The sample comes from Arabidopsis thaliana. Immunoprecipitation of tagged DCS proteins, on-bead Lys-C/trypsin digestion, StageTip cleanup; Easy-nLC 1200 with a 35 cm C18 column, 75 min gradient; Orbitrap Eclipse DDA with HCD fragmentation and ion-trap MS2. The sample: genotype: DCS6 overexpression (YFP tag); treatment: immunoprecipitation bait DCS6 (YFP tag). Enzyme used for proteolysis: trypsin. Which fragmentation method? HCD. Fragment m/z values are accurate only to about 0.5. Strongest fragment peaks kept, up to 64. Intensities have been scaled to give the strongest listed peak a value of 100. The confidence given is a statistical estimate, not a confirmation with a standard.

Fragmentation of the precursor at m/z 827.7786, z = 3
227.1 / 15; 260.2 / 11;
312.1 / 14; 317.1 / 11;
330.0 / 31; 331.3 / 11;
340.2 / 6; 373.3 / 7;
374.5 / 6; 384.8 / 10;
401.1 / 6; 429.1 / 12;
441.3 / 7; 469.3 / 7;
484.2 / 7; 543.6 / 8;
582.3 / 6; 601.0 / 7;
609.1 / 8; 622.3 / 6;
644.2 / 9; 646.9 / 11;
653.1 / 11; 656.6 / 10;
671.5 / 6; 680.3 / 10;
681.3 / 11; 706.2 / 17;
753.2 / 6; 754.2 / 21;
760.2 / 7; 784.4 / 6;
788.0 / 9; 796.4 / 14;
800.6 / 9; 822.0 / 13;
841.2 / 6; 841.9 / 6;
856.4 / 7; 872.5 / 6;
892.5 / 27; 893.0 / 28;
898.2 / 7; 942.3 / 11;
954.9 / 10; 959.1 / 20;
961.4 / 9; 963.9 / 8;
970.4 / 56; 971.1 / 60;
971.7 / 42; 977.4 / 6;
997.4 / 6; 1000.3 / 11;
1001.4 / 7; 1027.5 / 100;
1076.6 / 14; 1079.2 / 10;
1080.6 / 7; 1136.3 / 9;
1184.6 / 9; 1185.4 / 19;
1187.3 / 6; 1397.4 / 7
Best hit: LTDVLGVYDRPPSPSEPDAVLLK
ID confidence: probable, 90%
Competing matches: none in contention
Error: -0.9 ppm | Matched intensity: 39% | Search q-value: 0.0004 | Measured neutral mass: 2480.314 Da | Termini: one end was not made by the enzyme | Residues the ladder does not order: T2-D3, L5-G6, Y8-D9, R10-V20, L22-K23
Annotated peaks: 260.2: y(2); 312.1: b(3)-H2O; 330.0: b(3); 373.3: y(3); 401.1: a(4); 429.1: b(4); 680.3: b(7)-H2O; 681.3: b(7)-NH3; 753.2: y(14)++; 822.0: parent-H2O+++; 892.5: y(16)++; 942.3: y(17)++; 970.4: y(18)++ or b(18)++; 1027.5: y(19)++; 1076.6: y(20)++; 1184.6: y(22)++